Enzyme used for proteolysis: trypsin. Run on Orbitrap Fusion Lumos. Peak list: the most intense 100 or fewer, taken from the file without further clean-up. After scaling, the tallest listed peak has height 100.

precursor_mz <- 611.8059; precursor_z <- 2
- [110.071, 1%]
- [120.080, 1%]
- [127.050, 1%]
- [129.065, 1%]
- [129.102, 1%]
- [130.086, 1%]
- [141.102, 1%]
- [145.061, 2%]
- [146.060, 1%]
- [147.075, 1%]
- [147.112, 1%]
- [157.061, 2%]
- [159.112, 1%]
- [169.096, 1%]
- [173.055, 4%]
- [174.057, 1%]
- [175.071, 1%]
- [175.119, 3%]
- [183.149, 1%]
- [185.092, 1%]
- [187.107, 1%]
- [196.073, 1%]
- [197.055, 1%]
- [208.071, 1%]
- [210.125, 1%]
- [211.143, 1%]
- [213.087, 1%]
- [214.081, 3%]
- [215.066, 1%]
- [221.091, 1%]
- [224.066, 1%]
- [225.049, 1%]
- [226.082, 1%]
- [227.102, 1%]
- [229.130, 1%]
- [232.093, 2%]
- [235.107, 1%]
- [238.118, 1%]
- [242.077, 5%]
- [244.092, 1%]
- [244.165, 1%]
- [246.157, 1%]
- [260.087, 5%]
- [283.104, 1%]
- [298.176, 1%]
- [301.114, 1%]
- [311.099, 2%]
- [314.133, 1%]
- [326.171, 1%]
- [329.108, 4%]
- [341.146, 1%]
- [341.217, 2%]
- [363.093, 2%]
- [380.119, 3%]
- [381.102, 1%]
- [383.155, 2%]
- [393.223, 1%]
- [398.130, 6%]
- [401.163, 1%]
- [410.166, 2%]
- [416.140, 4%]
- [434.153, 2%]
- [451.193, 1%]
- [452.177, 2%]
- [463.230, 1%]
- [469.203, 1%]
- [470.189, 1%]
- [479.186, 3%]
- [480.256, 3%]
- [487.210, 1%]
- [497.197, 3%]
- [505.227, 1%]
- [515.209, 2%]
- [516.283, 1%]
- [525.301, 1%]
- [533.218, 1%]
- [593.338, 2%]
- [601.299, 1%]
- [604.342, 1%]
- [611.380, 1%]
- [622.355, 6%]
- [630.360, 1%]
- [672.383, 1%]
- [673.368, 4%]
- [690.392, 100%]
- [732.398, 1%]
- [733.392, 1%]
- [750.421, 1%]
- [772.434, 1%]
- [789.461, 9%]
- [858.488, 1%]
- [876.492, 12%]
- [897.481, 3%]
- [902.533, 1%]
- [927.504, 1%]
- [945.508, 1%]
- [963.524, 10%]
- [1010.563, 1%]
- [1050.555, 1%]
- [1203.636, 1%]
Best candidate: DGSSSVPLSFAR (high)
PTMs: none | Formula: C52H83N15O19 | Calculated mass: 1221.5990 Da | Mass error: -1.4 ppm | Matched intensity: 73% | Order taken from the database: D1-G2
Ion assignments:
y1	175.12
y2	246.16
y3	393.22
y4	480.26
y5	593.34
y6	690.39
y7	789.46
y8	876.49
y9	963.52
y10	1050.56
b2	173.06
b3	260.09
b5	434.15
b6	533.22
y2-NH3	229.13
y4-NH3	463.23
y6-H2O	672.38
y6-NH3	673.37
y7-NH3	772.43
y8-H2O	858.49
y9-H2O	945.51
b3-H2O	242.08
b4-H2O	329.11
b5-H2O	416.14
b6-H2O	515.21
a2	145.06
a3	232.09
a6	505.23
int. SS-CO	147.08
int. SS-H2O	157.06
int. SV-CO	159.11
int. SV-H2O	169.10
int. SS	175.07
int. PL-CO	183.15
int. SV	187.11
int. PL	211.14
int. SF	235.11
int. PLS	298.18
int. PLSFA	516.28
imm(F)	120.08
b2 isotope	174.06